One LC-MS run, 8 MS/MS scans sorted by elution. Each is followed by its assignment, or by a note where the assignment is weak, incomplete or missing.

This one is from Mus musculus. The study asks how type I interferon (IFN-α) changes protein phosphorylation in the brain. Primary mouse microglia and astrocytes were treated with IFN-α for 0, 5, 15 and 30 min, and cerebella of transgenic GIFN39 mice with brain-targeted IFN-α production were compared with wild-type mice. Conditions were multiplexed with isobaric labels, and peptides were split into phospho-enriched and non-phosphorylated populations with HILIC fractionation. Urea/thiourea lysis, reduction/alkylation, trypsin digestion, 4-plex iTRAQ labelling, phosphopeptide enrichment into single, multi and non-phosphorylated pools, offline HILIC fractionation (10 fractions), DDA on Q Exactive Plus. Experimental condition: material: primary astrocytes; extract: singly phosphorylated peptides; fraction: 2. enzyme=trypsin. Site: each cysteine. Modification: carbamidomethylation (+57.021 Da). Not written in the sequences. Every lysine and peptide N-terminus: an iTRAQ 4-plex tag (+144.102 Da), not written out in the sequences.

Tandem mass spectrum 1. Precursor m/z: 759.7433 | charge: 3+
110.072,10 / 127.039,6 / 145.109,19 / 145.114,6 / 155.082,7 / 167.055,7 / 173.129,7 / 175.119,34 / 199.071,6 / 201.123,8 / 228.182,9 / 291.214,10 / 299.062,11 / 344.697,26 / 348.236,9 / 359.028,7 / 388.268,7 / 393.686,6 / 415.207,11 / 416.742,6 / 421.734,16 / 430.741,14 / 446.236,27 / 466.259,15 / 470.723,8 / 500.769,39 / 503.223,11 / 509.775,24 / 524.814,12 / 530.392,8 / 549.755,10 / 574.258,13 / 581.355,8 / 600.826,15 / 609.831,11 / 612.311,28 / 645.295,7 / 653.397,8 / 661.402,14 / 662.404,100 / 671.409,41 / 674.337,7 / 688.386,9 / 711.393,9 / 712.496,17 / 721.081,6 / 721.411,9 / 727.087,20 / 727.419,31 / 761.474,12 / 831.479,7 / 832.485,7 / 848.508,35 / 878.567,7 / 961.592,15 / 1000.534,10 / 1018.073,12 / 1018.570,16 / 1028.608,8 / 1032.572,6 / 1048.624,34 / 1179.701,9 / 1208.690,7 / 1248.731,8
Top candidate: S[+79.9663]KSDATASISLSSNLKR
Probability correct: 70%
Also possible: SKS[+79.9663]DATASISLSSNLKR (30%)
Same sequence; the site is what is uncertain.
Marked peaks (first sequence):
intact tag	145.109
y_1	175.119
b_4-H3PO4++	344.697
b_4++	393.686
b_6-H3PO4++	430.741
b_7-H3PO4++	466.259
b_6-H2O++	470.723
b_8-H3PO4++	509.775
y_8++	524.814
b_8-H2O++	549.755
y_9++	581.355
b_10-H3PO4++	609.831
b_4-H3PO4	688.386
precursor-H3PO4+++	727.087
precursor-H3PO4+++ isotope	727.419
y_5	761.474
y_6-NH3	831.479
y_6-NH3 isotope	832.485
y_6	848.508
y_7	961.592
y_8	1048.624
y_10	1248.731

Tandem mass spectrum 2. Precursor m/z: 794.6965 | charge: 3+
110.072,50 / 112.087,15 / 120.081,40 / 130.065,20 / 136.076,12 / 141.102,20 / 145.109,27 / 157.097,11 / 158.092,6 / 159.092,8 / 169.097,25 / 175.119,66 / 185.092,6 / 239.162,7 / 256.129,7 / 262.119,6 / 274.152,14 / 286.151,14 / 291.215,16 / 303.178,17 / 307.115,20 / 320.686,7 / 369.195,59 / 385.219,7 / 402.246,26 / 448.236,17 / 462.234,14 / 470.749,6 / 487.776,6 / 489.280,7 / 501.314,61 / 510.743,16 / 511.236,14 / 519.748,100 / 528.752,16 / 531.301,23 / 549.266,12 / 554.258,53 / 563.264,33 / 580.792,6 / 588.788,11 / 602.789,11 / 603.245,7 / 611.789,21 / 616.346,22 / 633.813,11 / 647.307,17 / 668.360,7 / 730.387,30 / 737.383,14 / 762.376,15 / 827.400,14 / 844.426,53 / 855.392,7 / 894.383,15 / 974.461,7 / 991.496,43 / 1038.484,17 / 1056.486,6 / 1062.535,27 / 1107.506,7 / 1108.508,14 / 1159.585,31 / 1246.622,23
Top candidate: ETRHS[+79.9663]WDSPAFNNDVVQR
Probability correct: 99%
Marked peaks:
imm H	110.072
imm R-NH3	112.087
imm F	120.081
int PA-CO	141.102
intact tag	145.109
int SP-CO	157.097
y_1-NH3	158.092
imm W	159.092
int PA	169.097
y_1	175.119
int SP	185.092
int SPA	256.129
int FN	262.119
b_1	274.152
y_2-NH3	286.151
y_2	303.178
b_5-H3PO4++	369.195
y_3-NH3	385.219
y_3	402.246
b_6-H3PO4++	462.234
y_4	501.314
b_7-H3PO4++	519.748
b_3	531.301
b_8-H3PO4++	563.264
b_8-H2O++	603.245
b_9-H3PO4++	611.789
y_5	616.346
b_10-H3PO4++	647.307
b_4	668.360
y_6	730.387
b_5-H3PO4	737.383
y_7-NH3	827.400
y_7	844.426
y_8-NH3	974.461
y_8	991.496
b_7-H3PO4	1038.484
y_9	1062.535
y_10	1159.585
y_11	1246.622

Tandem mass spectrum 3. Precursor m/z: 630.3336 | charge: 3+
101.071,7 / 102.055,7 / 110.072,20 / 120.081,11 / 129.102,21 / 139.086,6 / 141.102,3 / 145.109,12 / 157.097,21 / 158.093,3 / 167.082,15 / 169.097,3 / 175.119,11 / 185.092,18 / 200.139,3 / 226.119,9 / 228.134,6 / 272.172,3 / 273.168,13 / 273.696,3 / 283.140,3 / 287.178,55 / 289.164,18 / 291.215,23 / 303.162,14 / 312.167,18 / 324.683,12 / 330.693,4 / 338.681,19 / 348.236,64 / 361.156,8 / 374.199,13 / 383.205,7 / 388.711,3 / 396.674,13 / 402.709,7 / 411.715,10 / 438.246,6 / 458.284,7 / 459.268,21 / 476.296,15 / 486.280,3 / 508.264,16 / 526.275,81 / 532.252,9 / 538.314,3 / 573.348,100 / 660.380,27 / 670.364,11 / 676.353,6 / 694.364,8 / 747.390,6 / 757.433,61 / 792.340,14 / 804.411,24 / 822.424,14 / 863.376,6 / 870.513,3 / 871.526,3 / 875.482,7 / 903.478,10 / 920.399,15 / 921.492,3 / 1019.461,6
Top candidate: GAPSS[+79.9663]PAAGVLPSPQGK
Probability correct: 70%
Also possible: GAPS[+79.9663]SPAAGVLPSPQGK (25%)
Same sequence; the site is what is uncertain.
Marked peaks (first sequence):
imm Q	101.071
int GV-CO	129.102
int AP-CO	141.102
intact tag	145.109
int GV	157.097
int PS-H2O	167.082
int AP	169.097
int PS	185.092
int PQ	226.119
int AGV	228.134
b_2	273.168
int PQG	283.140
y_4++	287.178
y_1	291.215
y_5++	330.693
y_2	348.236
y_3-H2O	458.284
y_3-NH3	459.268
y_3	476.296
b_5-H3PO4	526.275
y_4	573.348
y_5	660.380
b_7-H3PO4	694.364
y_6	757.433
b_7	792.340
b_9-H3PO4	822.424
b_8	863.376
y_7	870.513
b_9	920.399
b_10-H3PO4	921.492
b_10	1019.461

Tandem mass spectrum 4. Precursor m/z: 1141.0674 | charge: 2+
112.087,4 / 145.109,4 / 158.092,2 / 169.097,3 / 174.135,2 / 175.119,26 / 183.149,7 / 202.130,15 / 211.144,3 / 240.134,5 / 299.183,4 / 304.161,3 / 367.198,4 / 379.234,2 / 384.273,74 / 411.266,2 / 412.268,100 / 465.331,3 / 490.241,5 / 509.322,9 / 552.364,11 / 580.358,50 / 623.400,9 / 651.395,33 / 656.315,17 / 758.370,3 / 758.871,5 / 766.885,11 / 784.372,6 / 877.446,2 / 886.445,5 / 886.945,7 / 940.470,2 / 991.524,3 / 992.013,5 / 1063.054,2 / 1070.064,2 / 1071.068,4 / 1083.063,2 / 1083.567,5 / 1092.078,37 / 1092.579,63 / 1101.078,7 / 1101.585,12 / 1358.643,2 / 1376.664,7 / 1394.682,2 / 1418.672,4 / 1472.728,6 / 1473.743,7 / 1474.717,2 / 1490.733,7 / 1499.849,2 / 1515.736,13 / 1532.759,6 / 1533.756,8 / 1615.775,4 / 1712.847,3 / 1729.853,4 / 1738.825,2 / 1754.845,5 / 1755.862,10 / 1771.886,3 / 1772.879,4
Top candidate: GPLPAAPPTAPERQPS[+79.9663]WER
Probability correct: 98%
Marked peaks:
imm R-NH3	112.087
intact tag	145.109
y_1-NH3	158.092
int PA	169.097
a_1	174.135
y_1	175.119
int PL-CO	183.149
b_1	202.130
int PL	211.144
int PAA	240.134
b_2	299.183
y_2	304.161
int APPT	367.198
int PLPA	379.234
a_3	384.273
b_3	412.268
y_3	490.241
b_4	509.322
a_5	552.364
b_5	580.358
a_6	623.400
b_6	651.395
y_5-H3PO4	656.315
y_13-H3PO4++	766.885
y_6-H3PO4	784.372
y_16-H3PO4++	886.445
y_16-H3PO4++ isotope	886.945
y_7-H3PO4	940.470
y_18-H3PO4++	991.524
precursor-H3PO4++	1092.078
precursor-H3PO4++ isotope	1092.579
y_13-H3PO4	1532.759
y_13-H3PO4 isotope	1533.756
y_16-H3PO4	1771.886
y_16-H3PO4 isotope	1772.879

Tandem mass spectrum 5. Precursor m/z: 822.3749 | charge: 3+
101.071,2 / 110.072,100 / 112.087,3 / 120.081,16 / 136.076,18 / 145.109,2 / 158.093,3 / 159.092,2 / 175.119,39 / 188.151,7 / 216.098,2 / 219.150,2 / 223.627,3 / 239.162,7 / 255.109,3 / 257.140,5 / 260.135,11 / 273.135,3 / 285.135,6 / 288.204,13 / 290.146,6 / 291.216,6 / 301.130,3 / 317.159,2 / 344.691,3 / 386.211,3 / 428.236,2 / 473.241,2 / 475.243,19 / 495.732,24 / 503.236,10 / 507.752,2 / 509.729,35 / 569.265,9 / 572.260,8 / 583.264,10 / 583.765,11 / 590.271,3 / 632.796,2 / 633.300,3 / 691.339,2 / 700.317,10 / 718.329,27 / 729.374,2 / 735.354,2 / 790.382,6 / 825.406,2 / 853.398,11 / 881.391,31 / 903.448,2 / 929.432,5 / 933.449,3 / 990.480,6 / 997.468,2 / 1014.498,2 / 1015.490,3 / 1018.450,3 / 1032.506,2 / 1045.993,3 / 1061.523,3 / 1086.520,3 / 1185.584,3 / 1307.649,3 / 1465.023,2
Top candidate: DGWSQYHFVASSST[+79.9663]IERDR
Probability correct: 50%
Also possible: DGWSQYHFVASSS[+79.9663]TIERDR (25%); DGWSQYHFVASS[+79.9663]STIERDR (20%)
Same sequence; the site is what is uncertain.
Marked peaks (first sequence):
imm Q	101.071
imm H	110.072
imm R-NH3	112.087
imm F	120.081
imm Y	136.076
intact tag	145.109
y_1-NH3	158.093
imm W	159.092
y_1	175.119
int SQ	216.098
y_3++	223.627
int HF-CO	257.140
b_1	260.135
int YH-CO	273.135
int HF	285.135
y_2	290.146
int YH	301.130
b_2	317.159
y_5++	344.691
y_6-H3PO4++	386.211
y_3-H2O	428.236
y_8-H3PO4++	473.241
a_3	475.243
b_3	503.236
b_7++	509.729
b_4-H2O	572.260
b_8++	583.264
b_8++ isotope	583.765
b_4	590.271
b_9++	632.796
b_9++ isotope	633.300
b_5-H2O	700.317
b_5	718.329
y_14-H3PO4++	825.406
a_6	853.398
b_6	881.391
b_7	1018.450
y_9-H3PO4	1032.506

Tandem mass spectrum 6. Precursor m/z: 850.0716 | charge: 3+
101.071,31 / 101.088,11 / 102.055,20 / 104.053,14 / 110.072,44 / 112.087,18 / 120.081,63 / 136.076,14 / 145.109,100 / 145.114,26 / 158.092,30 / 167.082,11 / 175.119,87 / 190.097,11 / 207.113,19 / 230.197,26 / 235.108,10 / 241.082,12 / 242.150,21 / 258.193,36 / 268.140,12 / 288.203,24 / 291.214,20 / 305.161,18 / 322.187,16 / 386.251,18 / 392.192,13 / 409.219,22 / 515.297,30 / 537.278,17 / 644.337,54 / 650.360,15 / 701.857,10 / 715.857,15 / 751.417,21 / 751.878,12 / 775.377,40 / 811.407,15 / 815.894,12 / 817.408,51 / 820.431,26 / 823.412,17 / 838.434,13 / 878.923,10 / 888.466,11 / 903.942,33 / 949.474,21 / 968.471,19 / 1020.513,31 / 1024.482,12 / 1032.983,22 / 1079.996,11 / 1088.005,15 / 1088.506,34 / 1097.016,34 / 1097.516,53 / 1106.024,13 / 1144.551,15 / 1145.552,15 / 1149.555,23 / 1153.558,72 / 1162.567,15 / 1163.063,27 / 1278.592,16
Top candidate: LQEEMLQREEAES[+79.9663]TLQSFR
Probability correct: 85%
Also possible: LQEEMLQREEAEST[+79.9663]LQSFR (15%)
Same sequence; the site is what is uncertain.
Marked peaks (first sequence):
imm Q	101.071
imm E	102.055
imm M	104.053
imm R-NH3	112.087
imm F	120.081
intact tag	145.109
y_1-NH3	158.092
y_1	175.119
int SF-CO	207.113
a_1	230.197
int SF	235.108
int LQ	242.150
b_1	258.193
y_2-NH3	305.161
y_2	322.187
b_2	386.251
y_3-NH3	392.192
y_3	409.219
b_3	515.297
y_4	537.278
b_4	644.337
y_5	650.360
b_10++	715.857
b_5	775.377
b_12++	815.894
precursor-H3PO4+++	817.408
y_7-H3PO4	820.431
b_6	888.466
y_15-H3PO4++	903.942
y_8-H3PO4	949.474
y_16-H3PO4++	968.471
y_9-H3PO4	1020.513
y_17-H3PO4++	1032.983
y_18-H3PO4++	1097.016
y_18-H3PO4++ isotope	1097.516
y_10-H3PO4	1149.555
y_11-H3PO4	1278.592

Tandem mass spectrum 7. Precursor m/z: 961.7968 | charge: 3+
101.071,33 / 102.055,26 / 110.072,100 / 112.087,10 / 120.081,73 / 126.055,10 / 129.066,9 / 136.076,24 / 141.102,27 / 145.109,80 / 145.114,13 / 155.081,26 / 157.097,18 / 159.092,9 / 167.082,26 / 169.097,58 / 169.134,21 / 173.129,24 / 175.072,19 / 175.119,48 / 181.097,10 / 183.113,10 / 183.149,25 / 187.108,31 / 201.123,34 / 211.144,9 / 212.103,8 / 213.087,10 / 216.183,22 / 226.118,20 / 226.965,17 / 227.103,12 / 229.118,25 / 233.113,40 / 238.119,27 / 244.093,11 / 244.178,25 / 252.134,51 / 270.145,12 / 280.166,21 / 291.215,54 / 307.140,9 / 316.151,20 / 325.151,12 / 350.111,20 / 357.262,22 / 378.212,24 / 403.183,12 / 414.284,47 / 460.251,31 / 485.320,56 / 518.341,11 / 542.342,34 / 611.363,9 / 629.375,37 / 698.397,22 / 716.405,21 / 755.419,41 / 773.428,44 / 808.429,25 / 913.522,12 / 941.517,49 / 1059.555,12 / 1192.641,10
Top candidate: VLGAGSSGPAPAT[+79.9663]PSRTPSLS[+79.9663]PASSLDV
Probability correct: 20%
Also possible: VLGAGSSGPAPATPSRT[+79.9663]PSLS[+79.9663]PASSLDV (10%); VLGAGSSGPAPAT[+79.9663]PSRT[+79.9663]PSLSPASSLDV (5%); VLGAGSSGPAPATPSRTPS[+79.9663]LS[+79.9663]PASSLDV (5%)
Same sequence; the site is what is uncertain.
Marked peaks (first sequence):
imm R-NH3	112.087
intact tag	145.109
a_1	216.183
int GPA	226.118
y_2	233.113
b_1	244.178
int SLD	316.151
int PAT[+79.9663]	350.111
b_2	357.262
int SSLD	403.183
b_3	414.284
b_4	485.320
b_5	542.342
b_6-H2O	611.363
b_6	629.375
b_7-H2O	698.397
b_7	716.405
b_8-H2O	755.419
b_8	773.428
a_10	913.522
b_10	941.517
b_13-H3PO4	1192.641

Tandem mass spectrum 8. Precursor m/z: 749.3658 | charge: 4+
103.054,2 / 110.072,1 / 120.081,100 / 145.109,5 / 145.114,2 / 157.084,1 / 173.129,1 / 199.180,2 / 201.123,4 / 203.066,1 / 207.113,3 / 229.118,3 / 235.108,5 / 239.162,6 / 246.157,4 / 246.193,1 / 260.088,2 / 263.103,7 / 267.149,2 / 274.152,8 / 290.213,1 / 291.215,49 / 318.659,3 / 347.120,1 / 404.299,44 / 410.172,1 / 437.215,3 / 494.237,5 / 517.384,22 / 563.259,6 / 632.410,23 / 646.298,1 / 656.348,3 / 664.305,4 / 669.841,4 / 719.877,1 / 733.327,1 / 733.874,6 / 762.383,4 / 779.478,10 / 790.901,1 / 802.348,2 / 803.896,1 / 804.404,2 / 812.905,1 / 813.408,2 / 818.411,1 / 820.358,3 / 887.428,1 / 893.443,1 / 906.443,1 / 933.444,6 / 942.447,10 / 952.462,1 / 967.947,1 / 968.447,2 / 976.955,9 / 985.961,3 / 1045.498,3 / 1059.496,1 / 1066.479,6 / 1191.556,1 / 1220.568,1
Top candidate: EYGS[+79.9663]TSSIDKQGTSGDSFFDLLK
Probability correct: 50%
Also possible: EYGSTS[+79.9663]SIDKQGTSGDSFFDLLK (20%); EYGSTSS[+79.9663]IDKQGTSGDSFFDLLK (15%); EYGST[+79.9663]SSIDKQGTSGDSFFDLLK (10%)
Same sequence; the site is what is uncertain.
Marked peaks (first sequence):
imm F	120.081
intact tag	145.109
int SI-CO	173.129
int SI	201.123
int DS	203.066
int SF-CO	207.113
int ID	229.118
int SF	235.108
a_1	246.157
int SGD	260.088
int FD	263.103
b_1	274.152
y_1	291.215
int SGDS	347.120
y_2	404.299
int FFD	410.172
b_2	437.215
b_3	494.237
y_3	517.384
b_4-H3PO4	563.259
y_4	632.410
b_5-H3PO4	664.305
b_10-H3PO4++	669.841
b_11-H3PO4++	733.874
b_12-H3PO4++	762.383
y_5	779.478
b_13-H3PO4++	812.905
b_13-H3PO4++ isotope	813.408
b_16-H3PO4++	942.447
b_17-H3PO4++	985.961
b_18-H3PO4++	1059.496
b_9-H3PO4	1066.479